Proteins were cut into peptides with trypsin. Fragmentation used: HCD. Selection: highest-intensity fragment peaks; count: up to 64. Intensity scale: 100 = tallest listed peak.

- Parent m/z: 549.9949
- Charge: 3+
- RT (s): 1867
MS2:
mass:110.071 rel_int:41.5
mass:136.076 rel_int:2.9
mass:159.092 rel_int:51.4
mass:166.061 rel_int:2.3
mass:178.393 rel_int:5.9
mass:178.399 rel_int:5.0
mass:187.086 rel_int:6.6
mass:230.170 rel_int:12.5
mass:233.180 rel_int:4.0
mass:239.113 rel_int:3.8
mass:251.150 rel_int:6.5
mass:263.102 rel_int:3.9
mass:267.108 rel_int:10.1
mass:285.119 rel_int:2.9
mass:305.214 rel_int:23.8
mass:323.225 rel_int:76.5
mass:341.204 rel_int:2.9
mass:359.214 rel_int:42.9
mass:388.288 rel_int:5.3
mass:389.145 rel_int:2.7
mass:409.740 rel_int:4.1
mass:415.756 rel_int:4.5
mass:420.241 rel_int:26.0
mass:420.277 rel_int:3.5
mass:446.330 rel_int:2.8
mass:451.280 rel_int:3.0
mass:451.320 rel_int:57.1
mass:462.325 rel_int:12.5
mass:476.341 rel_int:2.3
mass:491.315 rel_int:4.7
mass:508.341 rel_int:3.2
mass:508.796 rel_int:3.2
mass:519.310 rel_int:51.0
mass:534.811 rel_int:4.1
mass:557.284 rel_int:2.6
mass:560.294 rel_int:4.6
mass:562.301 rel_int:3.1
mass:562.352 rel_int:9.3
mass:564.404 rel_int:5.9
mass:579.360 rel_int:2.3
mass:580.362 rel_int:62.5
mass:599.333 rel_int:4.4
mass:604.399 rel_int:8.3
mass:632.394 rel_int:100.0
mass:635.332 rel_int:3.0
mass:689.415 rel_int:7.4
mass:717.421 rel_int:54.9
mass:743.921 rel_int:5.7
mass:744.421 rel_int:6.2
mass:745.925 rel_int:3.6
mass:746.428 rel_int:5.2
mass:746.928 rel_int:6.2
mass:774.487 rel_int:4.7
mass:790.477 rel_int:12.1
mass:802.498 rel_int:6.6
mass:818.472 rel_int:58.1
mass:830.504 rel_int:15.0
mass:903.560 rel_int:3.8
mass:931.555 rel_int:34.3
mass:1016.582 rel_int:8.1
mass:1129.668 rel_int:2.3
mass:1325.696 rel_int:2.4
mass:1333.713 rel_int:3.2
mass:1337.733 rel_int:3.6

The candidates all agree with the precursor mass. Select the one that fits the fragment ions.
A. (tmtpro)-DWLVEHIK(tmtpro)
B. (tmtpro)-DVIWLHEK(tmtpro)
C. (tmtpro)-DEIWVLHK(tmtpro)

Select B ((tmtpro)-DVIWLHEK(tmtpro)).

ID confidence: 0.99
Identified fragments:
- 110.07: immonium H
- 159.09: immonium W
- 239.11: internal HE-CO
- 251.15: internal LH
- 267.11: internal HE
- 305.21: cleaved tag
- 359.21: y3^2
- 415.76: y4^2
- 420.24: b1
- 451.32: y1
- 491.32: a2
- 508.80: y5^2
- 519.31: b2
- 534.81: b6^2
- 562.35: y2-H2O
- 580.36: y2
- 599.33: b7^2
- 604.40: a3
- 632.39: b3
- 717.42: y3
- 790.48: a4
- 818.47: b4
- 830.50: y4
- 903.56: a5
- 931.56: b5
- 1016.58: y5
- 1129.67: y6